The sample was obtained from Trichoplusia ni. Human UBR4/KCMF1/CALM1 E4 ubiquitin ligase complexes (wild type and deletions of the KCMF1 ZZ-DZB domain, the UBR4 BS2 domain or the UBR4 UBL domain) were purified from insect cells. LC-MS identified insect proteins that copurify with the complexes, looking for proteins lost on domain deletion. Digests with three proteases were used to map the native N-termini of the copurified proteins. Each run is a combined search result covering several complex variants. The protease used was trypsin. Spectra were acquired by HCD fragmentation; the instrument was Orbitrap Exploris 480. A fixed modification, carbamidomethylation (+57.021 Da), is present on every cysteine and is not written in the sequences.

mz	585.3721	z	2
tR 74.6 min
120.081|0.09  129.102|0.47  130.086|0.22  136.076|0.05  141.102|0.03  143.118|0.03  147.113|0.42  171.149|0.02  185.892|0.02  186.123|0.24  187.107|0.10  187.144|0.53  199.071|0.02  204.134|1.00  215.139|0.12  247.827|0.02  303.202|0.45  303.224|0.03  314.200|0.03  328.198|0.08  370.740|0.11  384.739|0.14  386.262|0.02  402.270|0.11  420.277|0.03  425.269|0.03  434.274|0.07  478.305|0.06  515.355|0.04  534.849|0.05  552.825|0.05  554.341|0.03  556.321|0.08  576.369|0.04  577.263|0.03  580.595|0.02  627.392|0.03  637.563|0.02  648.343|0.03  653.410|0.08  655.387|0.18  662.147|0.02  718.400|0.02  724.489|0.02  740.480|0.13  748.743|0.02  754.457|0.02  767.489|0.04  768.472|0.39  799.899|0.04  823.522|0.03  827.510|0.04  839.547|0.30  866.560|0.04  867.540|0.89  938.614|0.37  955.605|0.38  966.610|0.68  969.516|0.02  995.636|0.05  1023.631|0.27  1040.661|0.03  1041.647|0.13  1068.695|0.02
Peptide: TLGQRVIVVGK
Confidence: 0.99
Could also be: none close
Modifications: none | Chemical formula: C52H96N16O14 | Calculated monoisotopic mass: 1168.7292 Da | Intensity explained: 86% | Bond coverage: 8 of 10 | Species: Trichoplusia ni | Measured neutral mass: 1168.730 Da | Specificity: one end was not made by the enzyme | Residues whose order the peaks leave open: G3-R5
Marked peaks: 204.134 -> y2; 867.540 -> b8; 966.610 -> b9; 187.144 -> a2; 129.102 -> y1-18; 303.202 -> y3; 147.113 -> y1; 768.472 -> b7; 955.605 -> y9; 938.614 -> a9; 839.547 -> a8; 1023.631 -> b10; 186.123 -> y2-18; 130.086 -> y1-17; 655.387 -> b6; 384.739 -> b7(2+); 740.480 -> a7; 215.139 -> b2; 402.270 -> y4; 187.107 -> y2-17; 328.198 -> b6(2+); 556.321 -> b5; 434.274 -> b8(2+); 478.305 -> y9(2+); 534.849 -> y10(2+); 995.636 -> a10; 515.355 -> y5; 576.369 -> precursor-18(2+); 627.392 -> a6; 425.269 -> b8-18(2+); 1068.695 -> y10